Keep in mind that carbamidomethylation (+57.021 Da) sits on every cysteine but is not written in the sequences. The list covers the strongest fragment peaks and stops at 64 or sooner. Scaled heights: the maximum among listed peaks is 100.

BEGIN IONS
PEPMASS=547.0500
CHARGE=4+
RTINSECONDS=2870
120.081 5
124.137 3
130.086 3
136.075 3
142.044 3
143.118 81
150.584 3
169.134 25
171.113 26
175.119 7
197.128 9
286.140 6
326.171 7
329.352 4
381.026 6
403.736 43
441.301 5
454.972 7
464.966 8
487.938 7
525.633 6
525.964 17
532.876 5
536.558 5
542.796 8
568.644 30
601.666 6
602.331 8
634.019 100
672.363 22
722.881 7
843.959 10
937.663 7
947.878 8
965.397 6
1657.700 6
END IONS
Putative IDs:
#1 GLDPVEILQEREYRLQAR - good
Modified residues: none | Elemental formula: C95H157N29O30 | Calculated monoisotopic mass: 2184.1651 Da | Mass error: +2.6 ppm | Matched intensity: 79% | Precursor neutral mass: 2184.171 Da | Residues the ladder does not order: G1-L2, L8-E12, Y13-A17
Matched peaks: immonium Y = 136.075; a2 = 143.118; PV-CO internal = 169.134; b2 = 171.113; y1 = 175.119; PV internal = 197.128; b3 = 286.140; LDP internal = 326.171; y6 2+ = 403.736; y11 3+ = 487.938; y12 3+ = 525.633; precursor-NH3 4+ = 542.796; y13 3+ = 568.644; y14 3+ = 601.666; y15 3+ = 634.019; y16 3+ = 672.363; y11-NH3 2+ = 722.881; y13-NH3 2+ = 843.959

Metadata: The material is from Homo sapiens. Fragmentation = HCD.